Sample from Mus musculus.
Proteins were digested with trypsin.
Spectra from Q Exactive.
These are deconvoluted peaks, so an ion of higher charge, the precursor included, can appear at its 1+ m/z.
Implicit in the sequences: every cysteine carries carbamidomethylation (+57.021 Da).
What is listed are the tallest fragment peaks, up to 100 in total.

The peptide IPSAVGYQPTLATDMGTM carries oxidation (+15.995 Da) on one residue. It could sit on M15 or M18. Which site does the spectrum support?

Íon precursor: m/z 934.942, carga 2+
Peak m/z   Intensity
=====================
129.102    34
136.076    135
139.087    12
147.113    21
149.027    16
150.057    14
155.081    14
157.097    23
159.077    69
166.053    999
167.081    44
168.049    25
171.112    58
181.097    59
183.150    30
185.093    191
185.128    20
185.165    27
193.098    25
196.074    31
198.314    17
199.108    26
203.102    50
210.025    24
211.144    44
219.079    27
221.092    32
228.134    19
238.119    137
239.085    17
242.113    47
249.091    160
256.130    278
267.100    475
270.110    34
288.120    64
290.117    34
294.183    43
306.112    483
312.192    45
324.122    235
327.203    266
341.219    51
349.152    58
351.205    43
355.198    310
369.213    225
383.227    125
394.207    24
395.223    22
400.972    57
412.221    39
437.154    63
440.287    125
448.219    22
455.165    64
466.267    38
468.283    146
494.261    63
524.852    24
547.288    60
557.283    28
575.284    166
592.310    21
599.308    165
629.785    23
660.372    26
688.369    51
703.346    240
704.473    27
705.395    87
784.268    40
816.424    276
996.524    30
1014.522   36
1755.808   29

There is a fit between y1 at 166.053, y2 at 267.100 and y3 at 324.122 and M18, and none between y1 at 166.053, y2 at 267.100 and y3 at 324.122 and M15. M18 carries the modification: IPSAVGYQPTLATDMGTM[Oxidation].

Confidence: near certain, 98%
Marked peaks:
m/z 166.053: y1
m/z 267.100: y2
m/z 324.122: y3
m/z 455.165: y4
m/z 1755.808: y17
m/z 211.144: b2
m/z 369.213: b4
m/z 468.283: b5
m/z 688.369: b7
m/z 816.424: b8
m/z 1014.522: b10
m/z 203.102: y2-CH4SO
m/z 249.091: y2-H2O
m/z 306.112: y3-H2O
m/z 437.154: y4-H2O
m/z 351.205: b4-H2O
m/z 996.524: b10-H2O
m/z 183.150: a2
m/z 341.219: a4
m/z 440.287: a5
m/z 660.372: a7
m/z 129.102: VG-CO internal
m/z 157.097: VG internal
m/z 159.077: SA internal
m/z 167.081: PS-H2O internal
m/z 171.112: AV internal
m/z 181.097: PT-H2O internal
m/z 185.093: PS internal
m/z 185.128: LA internal
m/z 193.098: GY-CO internal
m/z 199.108: PT internal
m/z 221.092: GY internal
m/z 228.134: AVG internal
m/z 238.119: PSA-H2O internal
m/z 256.130: PSA internal
m/z 270.110: ATD-H2O internal
m/z 288.120: ATD internal
m/z 290.117: MGT internal
m/z 294.183: PTL-H2O internal
m/z 312.192: PTL internal
m/z 349.152: GYQ internal
m/z 355.198: PSAV internal
m/z 383.227: PTLA internal
m/z 412.221: PSAVG internal
m/z 448.219: VGYQ internal
m/z 575.284: PSAVGY internal
m/z 136.076: immonium Y